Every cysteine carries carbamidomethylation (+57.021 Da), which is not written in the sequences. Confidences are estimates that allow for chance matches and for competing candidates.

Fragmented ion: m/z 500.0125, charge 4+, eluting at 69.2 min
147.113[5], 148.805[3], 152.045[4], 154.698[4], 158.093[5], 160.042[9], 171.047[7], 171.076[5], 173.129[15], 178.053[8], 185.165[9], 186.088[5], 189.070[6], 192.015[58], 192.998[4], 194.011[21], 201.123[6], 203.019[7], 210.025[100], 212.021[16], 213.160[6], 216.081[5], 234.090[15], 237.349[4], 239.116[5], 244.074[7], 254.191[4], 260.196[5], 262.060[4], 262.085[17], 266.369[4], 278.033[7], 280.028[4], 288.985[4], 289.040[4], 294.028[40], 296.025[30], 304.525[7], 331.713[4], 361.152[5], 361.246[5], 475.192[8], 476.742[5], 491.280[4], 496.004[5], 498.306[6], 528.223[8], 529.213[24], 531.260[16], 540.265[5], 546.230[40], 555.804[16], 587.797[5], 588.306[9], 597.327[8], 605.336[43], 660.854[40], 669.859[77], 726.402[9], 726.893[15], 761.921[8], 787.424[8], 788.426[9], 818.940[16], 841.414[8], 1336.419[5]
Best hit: CTVNALEVERQAQHTLK
Estimated probability: 99%
Alternatives: none
Modifications: only the fixed ones | Calculated mass: 1996.0160 Da | Mass error: +2.4 ppm | Intensity explained: 45% | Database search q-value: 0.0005
Peaks accounted for:
m/z 147.113: y_1
m/z 158.093: int(NA-CO)
m/z 173.129: int(TV-CO)
m/z 186.088: int(NA)
m/z 201.123: int(TV)
m/z 234.090: a_2
m/z 239.116: int(HT)
m/z 244.074: b_2-H2O
m/z 260.196: y_2
m/z 262.085: b_2
m/z 361.152: b_3
m/z 361.246: y_3
m/z 475.192: b_4
m/z 491.280: y_8^2
m/z 498.306: y_4
m/z 528.223: b_5-H2O
m/z 529.213: b_5-NH3
m/z 546.230: b_5
m/z 555.804: y_9^2
m/z 605.336: y_10^2
m/z 660.854: y_11-H2O^2
m/z 669.859: y_11^2
m/z 726.402: y_12^2
m/z 761.921: y_13^2
m/z 818.940: y_14^2

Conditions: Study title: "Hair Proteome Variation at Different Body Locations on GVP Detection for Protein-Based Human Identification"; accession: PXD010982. The sample comes from Homo sapiens. Recorded for this sample: material: hair. Proteins were digested with trypsin. Fragmentation was carried out by HCD, with Q Exactive as the instrument.